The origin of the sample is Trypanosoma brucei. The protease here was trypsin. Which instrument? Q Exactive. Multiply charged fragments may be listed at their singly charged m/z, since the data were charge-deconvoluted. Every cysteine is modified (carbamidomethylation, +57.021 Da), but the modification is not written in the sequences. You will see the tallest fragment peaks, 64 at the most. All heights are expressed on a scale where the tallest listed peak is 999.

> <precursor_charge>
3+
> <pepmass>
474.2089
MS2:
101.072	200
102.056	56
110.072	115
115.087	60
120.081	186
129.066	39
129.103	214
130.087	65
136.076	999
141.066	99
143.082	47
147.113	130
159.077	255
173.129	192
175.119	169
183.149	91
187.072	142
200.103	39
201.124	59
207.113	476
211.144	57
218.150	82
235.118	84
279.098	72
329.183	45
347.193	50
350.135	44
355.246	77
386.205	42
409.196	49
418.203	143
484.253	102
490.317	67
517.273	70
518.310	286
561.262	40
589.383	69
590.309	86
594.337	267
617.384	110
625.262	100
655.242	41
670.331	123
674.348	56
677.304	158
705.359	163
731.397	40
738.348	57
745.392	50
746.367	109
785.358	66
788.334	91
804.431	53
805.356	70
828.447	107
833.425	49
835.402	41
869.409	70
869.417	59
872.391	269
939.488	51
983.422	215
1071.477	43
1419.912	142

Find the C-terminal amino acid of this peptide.
Lysine (K)

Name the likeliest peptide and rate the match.
- AYDAQSDWHEAK: 0.98

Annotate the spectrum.
101.07 is imm Q, 102.06 is imm E, 110.07 is imm H, 129.10 is y(1)-H2O, 130.09 is y(1)-NH3, 136.08 is imm Y, 147.11 is y(1), 201.12 is y(2)-NH3, 207.11 is a(2), 218.15 is y(2), 329.18 is y(3)-H2O, 347.19 is y(3), 350.14 is b(3), 484.25 is y(4), 670.33 is y(5), 785.36 is y(6), 872.39 is y(7), 983.42 is y(8)-NH3

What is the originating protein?
peptidylprolyl isomerase (Tb10.61.0180, Q387Q5), residues 371 to 382.

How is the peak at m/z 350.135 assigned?
m/z 350.135 is b(3): the first 3 residues (AYD), charge 1+.

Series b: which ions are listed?
b3.

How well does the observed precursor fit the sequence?
The calculated m/z comes out at 474.2091, for an error of -0.4 ppm.